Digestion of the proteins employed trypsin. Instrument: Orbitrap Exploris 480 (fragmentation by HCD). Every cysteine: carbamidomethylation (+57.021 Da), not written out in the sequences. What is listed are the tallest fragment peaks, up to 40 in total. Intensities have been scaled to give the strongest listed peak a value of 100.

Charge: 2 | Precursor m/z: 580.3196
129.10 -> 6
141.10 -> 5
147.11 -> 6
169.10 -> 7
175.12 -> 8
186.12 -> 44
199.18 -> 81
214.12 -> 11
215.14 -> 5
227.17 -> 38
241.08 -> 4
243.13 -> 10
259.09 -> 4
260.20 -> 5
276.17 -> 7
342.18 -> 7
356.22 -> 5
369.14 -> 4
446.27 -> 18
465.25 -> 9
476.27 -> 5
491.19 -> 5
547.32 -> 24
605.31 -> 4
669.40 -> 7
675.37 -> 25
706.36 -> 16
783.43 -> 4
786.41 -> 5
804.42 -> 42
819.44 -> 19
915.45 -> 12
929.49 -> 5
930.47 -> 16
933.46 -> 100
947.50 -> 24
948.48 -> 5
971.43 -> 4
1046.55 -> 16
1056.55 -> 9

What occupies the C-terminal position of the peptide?
It is arginine (R).

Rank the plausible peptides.
LLEEQTGLTR - 99%

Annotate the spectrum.
y8 = 933.46, a2 = 199.18, y7 = 804.42, b2 = 227.17, y6 = 675.37, y5 = 547.32, y4 = 446.27, y9 = 1046.55, y8-H2O = 915.45, int LE = 243.13, y1 = 175.12, y2 = 276.17, int LT = 215.14, y7-H2O = 786.41, b3 = 356.22, int EE = 259.09, int EE-H2O = 241.08

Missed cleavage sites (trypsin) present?
Zero missed sites.

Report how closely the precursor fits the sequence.
m/z calculated: 580.3195. Resulting error: +0.2 ppm.